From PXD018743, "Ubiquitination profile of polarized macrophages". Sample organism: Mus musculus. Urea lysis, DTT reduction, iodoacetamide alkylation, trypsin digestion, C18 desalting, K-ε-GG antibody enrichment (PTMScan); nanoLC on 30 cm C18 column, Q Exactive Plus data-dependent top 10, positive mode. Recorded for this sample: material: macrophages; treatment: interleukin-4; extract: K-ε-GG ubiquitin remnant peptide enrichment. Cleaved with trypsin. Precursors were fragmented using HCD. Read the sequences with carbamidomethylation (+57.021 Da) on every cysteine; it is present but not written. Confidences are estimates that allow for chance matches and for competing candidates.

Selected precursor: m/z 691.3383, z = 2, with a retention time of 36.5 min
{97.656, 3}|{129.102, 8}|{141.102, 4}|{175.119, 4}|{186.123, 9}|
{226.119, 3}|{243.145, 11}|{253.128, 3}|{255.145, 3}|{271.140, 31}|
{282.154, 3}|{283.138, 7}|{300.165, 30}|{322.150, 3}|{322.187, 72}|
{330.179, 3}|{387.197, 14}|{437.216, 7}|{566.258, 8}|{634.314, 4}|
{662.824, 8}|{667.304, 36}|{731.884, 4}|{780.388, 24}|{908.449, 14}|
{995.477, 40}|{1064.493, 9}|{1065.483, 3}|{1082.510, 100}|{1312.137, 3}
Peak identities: y1 at 175.119 | y2 at 322.187 | y3 at 437.216 | y4 at 566.258 | y5 at 667.304 | y6 at 780.388 | y7 at 908.449 | y8 at 995.477 | y9 at 1082.510 | y10++ at 662.824 | b2 at 300.165 | b3 at 387.197 | y9-H2O at 1064.493 | y9-NH3 at 1065.483 | b2-H2O at 282.154 | b2-NH3 at 283.138 | internal-K(+114.04)S at 330.179
Interpretation: GK(+114.04)SSQITEDFR
ID confidence: confident, 99%
Theoretical neutral mass: 1380.6634 Da
Error: -0.9 ppm
Intensity explained: 81%
Cleavages seen: 10 of 10
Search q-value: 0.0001
Protein's organism: Mus musculus
Neutral mass: 1380.662 Da